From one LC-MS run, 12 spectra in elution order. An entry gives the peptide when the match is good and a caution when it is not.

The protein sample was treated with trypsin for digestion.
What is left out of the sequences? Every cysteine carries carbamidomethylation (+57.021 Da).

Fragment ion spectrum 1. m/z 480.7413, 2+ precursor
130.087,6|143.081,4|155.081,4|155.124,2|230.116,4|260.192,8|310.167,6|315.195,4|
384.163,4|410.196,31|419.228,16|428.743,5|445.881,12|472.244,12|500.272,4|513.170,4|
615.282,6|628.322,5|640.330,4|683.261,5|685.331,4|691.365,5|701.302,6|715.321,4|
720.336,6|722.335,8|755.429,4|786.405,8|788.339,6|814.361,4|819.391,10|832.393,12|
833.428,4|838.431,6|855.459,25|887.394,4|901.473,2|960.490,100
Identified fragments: no assignments
Ranking: unidentified
Neutral mass: 959.468 Da

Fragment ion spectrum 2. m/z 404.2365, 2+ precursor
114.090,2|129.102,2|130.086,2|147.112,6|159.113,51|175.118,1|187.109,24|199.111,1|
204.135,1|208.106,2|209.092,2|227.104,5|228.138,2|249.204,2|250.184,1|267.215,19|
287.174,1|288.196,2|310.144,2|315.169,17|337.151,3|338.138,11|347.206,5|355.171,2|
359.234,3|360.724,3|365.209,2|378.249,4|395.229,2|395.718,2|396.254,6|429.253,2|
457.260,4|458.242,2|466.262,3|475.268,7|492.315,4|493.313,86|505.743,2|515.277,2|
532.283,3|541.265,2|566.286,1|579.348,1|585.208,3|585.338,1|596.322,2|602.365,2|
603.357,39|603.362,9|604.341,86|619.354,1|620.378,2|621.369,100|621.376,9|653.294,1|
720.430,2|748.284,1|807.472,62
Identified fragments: no assignments
Ranking: none found
Neutral mass: 806.458 Da

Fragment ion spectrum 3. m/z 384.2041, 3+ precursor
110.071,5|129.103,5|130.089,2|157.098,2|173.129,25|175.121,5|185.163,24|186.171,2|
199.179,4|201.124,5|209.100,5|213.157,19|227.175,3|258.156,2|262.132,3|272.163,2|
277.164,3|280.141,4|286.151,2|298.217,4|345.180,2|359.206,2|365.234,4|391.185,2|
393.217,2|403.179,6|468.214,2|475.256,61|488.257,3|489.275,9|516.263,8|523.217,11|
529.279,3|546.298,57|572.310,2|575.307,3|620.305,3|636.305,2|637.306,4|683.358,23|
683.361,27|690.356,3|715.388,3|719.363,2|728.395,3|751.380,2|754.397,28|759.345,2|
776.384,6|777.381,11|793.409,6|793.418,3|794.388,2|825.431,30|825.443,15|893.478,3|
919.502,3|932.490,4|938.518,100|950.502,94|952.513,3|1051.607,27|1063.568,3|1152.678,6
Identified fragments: no assignments
Ranking: unassigned
Neutral mass: 1149.590 Da

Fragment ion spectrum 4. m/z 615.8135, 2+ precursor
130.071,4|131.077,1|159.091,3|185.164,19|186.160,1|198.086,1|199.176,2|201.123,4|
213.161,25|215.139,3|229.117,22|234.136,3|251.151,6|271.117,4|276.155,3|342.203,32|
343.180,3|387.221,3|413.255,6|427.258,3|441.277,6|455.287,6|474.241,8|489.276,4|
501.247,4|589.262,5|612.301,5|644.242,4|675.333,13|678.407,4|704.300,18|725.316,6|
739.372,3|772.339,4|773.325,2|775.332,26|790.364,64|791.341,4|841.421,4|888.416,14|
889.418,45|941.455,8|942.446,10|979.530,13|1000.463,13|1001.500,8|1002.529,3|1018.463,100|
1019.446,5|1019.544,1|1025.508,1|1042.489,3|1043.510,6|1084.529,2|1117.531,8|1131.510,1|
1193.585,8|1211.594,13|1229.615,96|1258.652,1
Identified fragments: no assignments
Ranking: not identified
Neutral mass: 1229.612 Da

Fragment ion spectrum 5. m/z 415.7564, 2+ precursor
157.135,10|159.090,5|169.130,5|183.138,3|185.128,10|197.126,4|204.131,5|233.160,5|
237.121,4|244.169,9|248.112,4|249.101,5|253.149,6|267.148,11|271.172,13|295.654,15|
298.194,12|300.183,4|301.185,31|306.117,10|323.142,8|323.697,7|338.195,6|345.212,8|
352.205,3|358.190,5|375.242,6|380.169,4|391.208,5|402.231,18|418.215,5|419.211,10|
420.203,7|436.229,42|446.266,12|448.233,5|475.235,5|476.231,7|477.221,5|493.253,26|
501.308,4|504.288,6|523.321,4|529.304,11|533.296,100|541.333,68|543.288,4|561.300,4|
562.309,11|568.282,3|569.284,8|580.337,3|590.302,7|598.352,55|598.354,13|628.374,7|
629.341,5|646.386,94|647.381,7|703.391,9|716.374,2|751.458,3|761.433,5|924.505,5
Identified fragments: a2 (157.135), b2 (185.128), y6^2 (323.697), y3 (375.242), y4 (446.266), y5 (533.296), y6-18 (628.374), y6 (646.386)
Ranking:
- ALLSAVTR	0.45
Neutral mass: 829.498 Da

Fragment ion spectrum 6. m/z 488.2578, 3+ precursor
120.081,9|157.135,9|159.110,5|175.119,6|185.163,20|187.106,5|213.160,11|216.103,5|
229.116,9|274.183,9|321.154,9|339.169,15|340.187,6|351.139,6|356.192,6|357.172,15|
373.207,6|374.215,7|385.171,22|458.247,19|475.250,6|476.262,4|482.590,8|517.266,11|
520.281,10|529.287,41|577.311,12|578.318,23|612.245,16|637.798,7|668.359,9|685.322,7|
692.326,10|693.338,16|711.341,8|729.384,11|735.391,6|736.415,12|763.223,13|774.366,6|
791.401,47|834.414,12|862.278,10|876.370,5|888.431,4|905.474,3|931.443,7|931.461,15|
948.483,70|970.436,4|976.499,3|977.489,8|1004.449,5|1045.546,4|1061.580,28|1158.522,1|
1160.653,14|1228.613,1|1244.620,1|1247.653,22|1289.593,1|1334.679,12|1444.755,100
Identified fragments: y1 (175.119), b4-17 (385.171), precursor-17^3 (482.590), y5 (736.415), y6-17 (834.414), y7-17 (931.461), y7 (948.483), y8 (1061.580), b10-17 (1158.522), y9 (1160.653), y10 (1247.653)
Ranking:
- QSSVIPDREYLR	0.75
Neutral mass: 1461.752 Da

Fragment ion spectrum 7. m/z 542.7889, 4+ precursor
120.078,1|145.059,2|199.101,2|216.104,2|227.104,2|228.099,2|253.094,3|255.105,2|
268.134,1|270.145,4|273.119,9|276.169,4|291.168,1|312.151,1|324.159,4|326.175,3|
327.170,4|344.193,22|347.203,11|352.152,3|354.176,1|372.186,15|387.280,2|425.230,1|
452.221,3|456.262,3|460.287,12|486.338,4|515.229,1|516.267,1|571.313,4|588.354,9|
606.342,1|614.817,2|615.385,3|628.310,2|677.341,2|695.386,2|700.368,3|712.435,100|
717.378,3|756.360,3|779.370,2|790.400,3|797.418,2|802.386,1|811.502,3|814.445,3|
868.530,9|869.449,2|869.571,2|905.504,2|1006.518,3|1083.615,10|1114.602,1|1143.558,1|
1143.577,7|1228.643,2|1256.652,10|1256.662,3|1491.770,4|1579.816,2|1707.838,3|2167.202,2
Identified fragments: no assignments
Ranking: not identified
Neutral mass: 2167.126 Da

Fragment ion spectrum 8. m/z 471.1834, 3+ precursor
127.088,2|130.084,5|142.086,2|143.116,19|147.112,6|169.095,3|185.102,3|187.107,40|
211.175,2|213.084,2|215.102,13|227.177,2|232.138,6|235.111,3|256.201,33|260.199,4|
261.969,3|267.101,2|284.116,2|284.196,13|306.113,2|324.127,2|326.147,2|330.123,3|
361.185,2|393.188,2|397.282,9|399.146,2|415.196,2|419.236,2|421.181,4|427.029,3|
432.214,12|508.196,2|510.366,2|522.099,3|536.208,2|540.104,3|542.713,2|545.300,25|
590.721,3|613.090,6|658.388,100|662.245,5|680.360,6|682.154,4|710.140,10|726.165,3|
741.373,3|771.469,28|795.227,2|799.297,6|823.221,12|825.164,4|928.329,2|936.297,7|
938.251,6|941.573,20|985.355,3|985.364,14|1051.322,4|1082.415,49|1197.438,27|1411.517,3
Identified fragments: no assignments
Ranking: unidentified
Neutral mass: 1410.528 Da

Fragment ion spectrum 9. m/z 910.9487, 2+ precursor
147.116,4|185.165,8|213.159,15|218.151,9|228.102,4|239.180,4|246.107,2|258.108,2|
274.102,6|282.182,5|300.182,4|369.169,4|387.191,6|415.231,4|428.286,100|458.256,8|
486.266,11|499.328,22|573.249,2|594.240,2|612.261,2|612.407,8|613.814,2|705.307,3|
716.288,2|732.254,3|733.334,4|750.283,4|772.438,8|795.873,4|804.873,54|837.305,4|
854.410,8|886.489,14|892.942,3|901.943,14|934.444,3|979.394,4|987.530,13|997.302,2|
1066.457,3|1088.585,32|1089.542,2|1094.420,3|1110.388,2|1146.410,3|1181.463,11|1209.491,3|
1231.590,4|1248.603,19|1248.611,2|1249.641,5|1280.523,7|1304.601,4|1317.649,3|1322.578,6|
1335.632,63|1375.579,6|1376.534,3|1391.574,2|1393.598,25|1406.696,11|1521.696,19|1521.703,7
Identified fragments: no assignments
Ranking: no confident match
Neutral mass: 1819.883 Da

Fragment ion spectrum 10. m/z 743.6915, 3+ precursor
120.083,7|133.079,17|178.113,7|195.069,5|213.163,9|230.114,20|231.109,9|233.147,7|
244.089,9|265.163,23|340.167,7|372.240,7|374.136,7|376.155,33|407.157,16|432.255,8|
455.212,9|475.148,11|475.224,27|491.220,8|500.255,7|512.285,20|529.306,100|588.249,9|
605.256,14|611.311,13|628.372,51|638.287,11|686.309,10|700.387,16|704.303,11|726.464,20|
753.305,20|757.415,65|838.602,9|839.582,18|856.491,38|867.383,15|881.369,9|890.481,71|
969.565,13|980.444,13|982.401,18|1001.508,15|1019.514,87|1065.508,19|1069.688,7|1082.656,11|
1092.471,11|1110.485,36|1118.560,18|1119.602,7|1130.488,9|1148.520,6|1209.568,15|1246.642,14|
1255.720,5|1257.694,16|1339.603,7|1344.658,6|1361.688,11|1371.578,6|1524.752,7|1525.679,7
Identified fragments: no assignments
Ranking: unknown
Neutral mass: 2228.053 Da

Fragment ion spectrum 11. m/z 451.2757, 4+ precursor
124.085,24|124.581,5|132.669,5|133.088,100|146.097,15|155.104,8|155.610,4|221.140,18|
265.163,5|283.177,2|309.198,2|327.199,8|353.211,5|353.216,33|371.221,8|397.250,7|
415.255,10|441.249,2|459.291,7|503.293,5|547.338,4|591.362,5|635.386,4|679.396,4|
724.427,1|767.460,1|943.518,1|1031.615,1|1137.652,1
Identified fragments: no assignments
Ranking: not identified
Neutral mass: 1801.074 Da

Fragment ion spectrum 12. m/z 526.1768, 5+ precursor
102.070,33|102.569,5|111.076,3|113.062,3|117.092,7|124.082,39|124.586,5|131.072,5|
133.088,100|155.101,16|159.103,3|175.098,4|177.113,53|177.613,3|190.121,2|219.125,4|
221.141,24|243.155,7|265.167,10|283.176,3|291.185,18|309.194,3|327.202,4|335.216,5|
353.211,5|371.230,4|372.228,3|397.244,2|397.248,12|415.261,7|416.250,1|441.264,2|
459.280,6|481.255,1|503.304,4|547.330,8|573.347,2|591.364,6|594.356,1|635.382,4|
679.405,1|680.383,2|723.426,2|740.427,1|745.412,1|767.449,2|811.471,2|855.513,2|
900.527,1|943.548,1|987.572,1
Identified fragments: no assignments
Ranking: unassigned
Neutral mass: 2625.848 Da